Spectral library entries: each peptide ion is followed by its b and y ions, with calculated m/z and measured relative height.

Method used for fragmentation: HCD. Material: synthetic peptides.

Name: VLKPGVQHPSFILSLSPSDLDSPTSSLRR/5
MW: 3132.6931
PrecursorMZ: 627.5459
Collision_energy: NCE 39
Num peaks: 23
175.119 536 y1
213.160 195 b2
341.255 35 b3
360.212 38 y6 2+
408.738 136 y7 2+
416.218 28 y11 3+
430.261 28 b8 2+
452.254 999 y8 2+
477.579 200 y13 3+
509.767 196 y9 2+
522.303 92 b10 2+
566.309 506 y10 2+
595.838 163 b11 2+
623.823 209 y11 2+
652.380 156 b12 2+
667.339 573 y12 2+
708.922 40 b13 2+
715.865 637 y13 2+
744.407 41 b21 3+
752.438 52 b14 2+
759.381 189 y14 2+
816.469 60 y7
903.501 87 y8

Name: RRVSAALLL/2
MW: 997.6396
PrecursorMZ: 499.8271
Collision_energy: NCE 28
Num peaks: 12
132.102 70 y1
245.186 153 y2
285.677 15 b5 2+
313.210 15 b2
321.196 63 b6 2+
377.738 428 b7 2+
412.278 24 b3
434.280 999 b8 2+
641.384 31 b6
754.468 142 b7
842.546 9 y8
867.552 42 b8

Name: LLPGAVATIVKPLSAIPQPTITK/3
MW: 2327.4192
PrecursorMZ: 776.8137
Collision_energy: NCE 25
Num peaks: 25
147.113 14 y1
227.175 209 b2
392.732 219 y7 2+
449.274 10 y8 2+
452.287 18 b5
551.355 35 b6
559.345 70 y5
622.392 30 b7
633.377 83 y12 2+
697.424 58 y13 2+
746.958 97 y14 2+
772.992 17 b16 2+
784.456 810 y7
803.501 63 y15 2+
854.024 179 y16 2+
889.543 321 y17 2+
897.540 45 y8
935.592 17 b10
939.077 159 y18 2+
968.578 33 y9
1003.106 88 y20 2+
1051.633 999 y21 2+
1055.609 45 y10
1265.746 104 y12
1431.893 16 b15

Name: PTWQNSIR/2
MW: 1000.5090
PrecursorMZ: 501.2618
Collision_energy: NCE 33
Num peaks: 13
175.119 178 y1
199.108 309 b2
288.203 39 y2
375.235 77 y3
385.187 96 b3
402.212 65 y6 2+
452.735 23 y7 2+
489.278 291 y4
513.246 28 b4
617.337 482 y5
627.289 22 b5
803.416 999 y6
904.464 783 y7

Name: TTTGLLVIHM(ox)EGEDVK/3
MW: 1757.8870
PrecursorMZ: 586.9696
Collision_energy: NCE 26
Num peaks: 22
147.113 83 y1
203.103 285 b2
246.181 286 y2
304.150 3 b3
361.172 6 b4
361.208 13 y3
412.179 3 y7 2+
474.256 14 b5
480.708 51 y8 2+
537.250 68 y9 2+
547.272 36 y5
586.784 172 y10 2+
643.326 243 y11 2+
676.315 30 y6
699.869 89 y12 2+
728.379 371 y13 2+
778.903 999 y14 2+
823.350 58 y7
829.427 63 y15 2+
960.409 83 y8
1073.493 57 y9
1172.562 26 y10

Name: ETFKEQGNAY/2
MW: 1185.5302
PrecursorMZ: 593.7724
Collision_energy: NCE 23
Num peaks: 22
182.081 999 y1
231.098 184 b2
253.118 634 y2
367.161 46 y3
378.166 23 b3
410.695 4 b7 2+
424.183 112 y4
467.717 270 b8 2+
478.727 53 y8 2+
503.235 552 b9 2+
506.261 21 b4
529.251 33 y9 2+
552.241 58 y5
635.304 46 b5
681.284 31 y6
763.362 104 b6
809.379 109 y7
820.384 41 b7
934.427 150 b8
956.447 181 y8
1005.464 177 b9
1057.495 10 y9

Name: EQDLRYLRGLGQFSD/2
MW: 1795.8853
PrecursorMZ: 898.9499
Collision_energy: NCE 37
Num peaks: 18
134.045 53 y1
221.077 155 y2
368.145 67 y3
373.135 48 b3
537.788 70 b8 2+
642.321 59 b5
651.352 54 b11 2+
656.344 39 y11 2+
712.886 999 y12 2+
715.381 56 b12 2+
805.384 54 b6
832.431 106 b14 2+
834.429 143 y14 2+
879.432 74 y8
918.468 40 b7
992.516 70 y9
1155.579 216 y10
1301.696 39 b11

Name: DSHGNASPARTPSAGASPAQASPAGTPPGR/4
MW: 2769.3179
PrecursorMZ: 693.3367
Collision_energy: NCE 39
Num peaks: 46
175.119 53 y1
213.627 38 y4 2+
232.140 13 y2
291.617 6 b6 2+
329.193 72 y3
335.133 13 b7 2+
340.125 143 b3
376.706 181 y8 2+
397.147 75 b4
420.222 12 y9 2+
426.246 464 y4
469.552 11 b15 3+
497.228 15 b10 2+
511.190 89 b5
522.241 24 b17 3+
527.294 70 y5
547.752 32 b11 2+
582.227 135 b6
584.315 334 y6
596.279 13 b12 2+
639.795 48 b13 2+
644.637 23 b21 3+
647.331 7 y14 2+
655.352 267 y7
669.259 85 b7
675.313 77 b14 2+
703.824 194 b15 2+
711.360 7 y16 2+
739.343 291 b16 2+
752.405 999 y8
782.859 398 b17 2+
831.385 40 b18 2+
837.349 11 b9
839.437 208 y9
866.904 122 b19 2+
910.474 132 y10
930.933 24 b20 2+
966.451 17 b21 2+
993.450 23 b10
1038.533 27 y11
1094.497 33 b11
1109.570 9 y12
1349.619 11 b14
1406.641 9 b15
1477.678 22 b16
1564.710 31 b17

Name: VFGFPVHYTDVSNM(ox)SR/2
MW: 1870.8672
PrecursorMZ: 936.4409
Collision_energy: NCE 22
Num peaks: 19
247.144 65 b2
304.166 117 b3
451.234 175 b4
610.261 127 y5
613.267 90 y10 2+
647.355 109 b6
709.330 230 y6
711.328 999 y12 2+
784.414 174 b7
813.372 348 y14 2+
824.357 68 y7
886.907 113 y15 2+
925.404 112 y8
947.477 116 b8
1088.468 246 y9
1163.552 242 b10
1225.527 257 y10
1262.620 102 b11
1421.648 387 y12